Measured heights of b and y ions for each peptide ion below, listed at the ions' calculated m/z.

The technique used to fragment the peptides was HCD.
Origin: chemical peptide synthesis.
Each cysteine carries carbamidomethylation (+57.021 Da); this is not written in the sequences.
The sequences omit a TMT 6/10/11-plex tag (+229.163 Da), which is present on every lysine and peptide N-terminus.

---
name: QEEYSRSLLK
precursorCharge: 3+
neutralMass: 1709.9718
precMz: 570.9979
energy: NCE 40
mzs: [245.184, 358.229, 376.276, 423.292, 466.808, 487.271, 489.360, 511.759, 548.340, 555.275, 602.444, 611.817, 612.861, 616.314, 668.359, 677.382, 689.476, 866.409, 1022.510, 1224.715, 1335.711, 1353.758]
intensities: [2, 36, 100, 5, 5, 47, 87, 23, 29, 7, 28, 9, 19, 84, 12, 45, 54, 17, 1, 1, 2, 3]
assignment: ["y2(2+)", "b1", "y1", "y5(2+)", "y6(2+)", "b2", "y2", "b6(2+)", "y7(2+)", "b7(2+)", "y3", "b8(2+)", "y8(2+)", "b3", "b9(2+)", "y9(2+)", "y4", "b5", "b6", "y8", "b9", "y9"]

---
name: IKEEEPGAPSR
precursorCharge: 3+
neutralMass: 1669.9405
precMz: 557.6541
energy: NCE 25
mzs: [175.119, 292.661, 343.254, 350.760, 359.204, 415.281, 430.241, 479.802, 487.262, 544.324, 584.315, 592.850, 621.361, 656.879, 664.854, 713.358, 748.922, 842.400, 971.443, 1087.640]
intensities: [18, 8, 5, 6, 4, 19, 1, 30, 2, 100, 48, 2, 7, 31, 11, 9, 20, 6, 2, 2]
assignment: ["y1", "y6(2+)", "b1", "b2(2+)", "y3", "b3(2+)", "y4", "b4(2+)", "y5", "b5(2+)", "y6", "b6(2+)", "b7(2+)", "b8(2+)", "y10(2+)", "y7", "b10(2+)", "y8", "y9", "b5"]

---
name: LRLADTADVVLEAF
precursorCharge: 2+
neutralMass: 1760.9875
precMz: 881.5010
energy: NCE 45
mzs: [166.086, 237.123, 343.254, 485.798, 499.355, 543.311, 592.845, 683.477, 798.503, 899.551, 1085.615, 1184.684]
intensities: [22, 8, 7, 7, 5, 100, 8, 3, 19, 3, 32, 2]
assignment: ["y1", "y2", "b1", "b7(2+)", "b2", "b8(2+)", "b9(2+)", "b4", "b5", "b6", "b8", "b9"]

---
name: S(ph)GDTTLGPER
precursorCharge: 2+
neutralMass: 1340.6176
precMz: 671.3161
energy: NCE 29
mzs: [175.119, 304.162, 397.169, 401.214, 454.190, 458.236, 569.217, 571.320, 771.312, 773.415, 884.396, 888.442, 941.418, 945.464, 1167.513]
intensities: [98, 4, 57, 19, 3, 60, 77, 22, 3, 100, 11, 6, 16, 40, 16]
assignment: ["y1", "y2", "b1", "y3", "b2", "y4", "b3", "y5", "b5", "y7", "b6", "y8", "b7", "y9", "b9"]

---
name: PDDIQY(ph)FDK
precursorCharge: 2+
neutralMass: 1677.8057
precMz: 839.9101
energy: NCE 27
mzs: [376.276, 442.250, 491.303, 557.277, 638.371, 670.361, 798.419, 881.401, 1009.459, 1041.449, 1122.543, 1188.518, 1237.570, 1303.545]
intensities: [100, 47, 7, 65, 7, 15, 8, 8, 4, 4, 30, 4, 18, 37]
assignment: ["y1", "b2", "y2", "b3", "y3", "b4", "b5", "y4", "y5", "b6", "y6", "b7", "y7", "b8"]

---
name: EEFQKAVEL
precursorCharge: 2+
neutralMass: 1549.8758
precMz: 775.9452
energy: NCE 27
mzs: [359.213, 360.213, 488.255, 560.824, 596.342, 596.842, 635.324, 645.877, 710.398, 763.382, 788.508, 916.567, 1063.635, 1192.677]
intensities: [12, 2, 12, 18, 30, 13, 5, 89, 100, 6, 5, 3, 6, 5]
assignment: ["b1", "y3", "b2", "b5(2+)", "b6(2+)", "y8(2+)", "b3", "b7(2+)", "b8(2+)", "b4", "y5", "y6", "y7", "y8"]

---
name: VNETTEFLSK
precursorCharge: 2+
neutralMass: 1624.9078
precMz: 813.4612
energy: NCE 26
mzs: [329.239, 376.276, 443.282, 463.308, 572.324, 576.392, 673.372, 723.460, 774.419, 852.503, 903.462, 1050.531, 1054.598, 1163.615, 1183.641, 1250.647, 1297.684]
intensities: [100, 49, 27, 84, 70, 29, 27, 63, 21, 26, 54, 20, 48, 37, 7, 26, 70]
assignment: ["b1", "y1", "b2", "y2", "b3", "y3", "b4", "y4", "b5", "y5", "b6", "b7", "y7", "b8", "y8", "b9", "y9"]